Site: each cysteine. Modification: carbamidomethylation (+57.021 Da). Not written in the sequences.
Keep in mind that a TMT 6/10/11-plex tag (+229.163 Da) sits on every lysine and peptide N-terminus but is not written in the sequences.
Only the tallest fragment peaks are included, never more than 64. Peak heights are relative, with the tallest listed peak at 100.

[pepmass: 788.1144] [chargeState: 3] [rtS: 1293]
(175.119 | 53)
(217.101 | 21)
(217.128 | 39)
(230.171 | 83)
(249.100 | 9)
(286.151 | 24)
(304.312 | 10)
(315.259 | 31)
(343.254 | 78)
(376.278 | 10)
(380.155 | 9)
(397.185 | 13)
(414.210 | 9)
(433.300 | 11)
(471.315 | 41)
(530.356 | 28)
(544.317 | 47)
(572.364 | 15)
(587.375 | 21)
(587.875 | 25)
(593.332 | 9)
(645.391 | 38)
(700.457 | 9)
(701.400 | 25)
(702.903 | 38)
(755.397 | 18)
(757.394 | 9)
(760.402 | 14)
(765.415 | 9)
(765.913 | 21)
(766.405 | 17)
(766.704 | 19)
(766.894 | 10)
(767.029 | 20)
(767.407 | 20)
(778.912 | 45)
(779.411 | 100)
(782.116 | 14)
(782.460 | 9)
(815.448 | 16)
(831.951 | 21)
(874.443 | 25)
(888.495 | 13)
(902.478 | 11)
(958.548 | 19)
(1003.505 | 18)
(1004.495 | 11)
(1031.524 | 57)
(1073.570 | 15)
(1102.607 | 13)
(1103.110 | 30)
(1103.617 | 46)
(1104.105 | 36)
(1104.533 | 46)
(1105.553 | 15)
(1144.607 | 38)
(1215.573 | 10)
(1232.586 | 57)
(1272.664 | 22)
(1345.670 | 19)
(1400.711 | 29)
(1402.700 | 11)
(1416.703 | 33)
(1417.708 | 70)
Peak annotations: 230.171 (whole tag) | 376.278 (y1) | 530.356 (y3) | 587.375 (y4) | 587.875 (b4++) | 645.391 (b5++) | 700.457 (y5) | 702.903 (b6++) | 782.116 (prec-H2O+++) | 831.951 (b8++) | 888.495 (b9++) | 958.548 (y7) | 1073.570 (y8)
Candidates:
1. KKDDDDEEIGGPK 99%
Modified residues: only the fixed ones | Elemental formula: C91[13C]16H176N20[15N]4O34 | Monoisotopic mass: 2361.3199 Da | Precursor mass error: +0.6 ppm | Explained intensity: 20% | Bonds covered: 7 of 12 | Protein match: N(alpha)-acetyltransferase 15, NatA auxiliary subunit (Naa15, D3ZD89) | Location: 627-639
Likely co-fragmented peptide: LQTENSELQQR (2+, m/z 787.92): 175.119 (y1) | 471.315 (b2) | 572.364 (b3) | 760.402 (y6) | 815.448 (b5) | 874.443 (y7) | 902.478 (b6) | 1031.524 (b7) | 1104.533 (y9) | 1144.607 (b8) | 1232.586 (y10) | 1272.664 (b9)

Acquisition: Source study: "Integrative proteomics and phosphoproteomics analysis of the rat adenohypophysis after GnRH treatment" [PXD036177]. The material is from Rattus norvegicus. Recorded for this sample: material: adenohypophysis; multiplexed conditions: negative control and GnRH (gonadorelin) treated. For digestion, trypsin was used. Fragmentation was carried out by HCD, with Q Exactive HF as the instrument.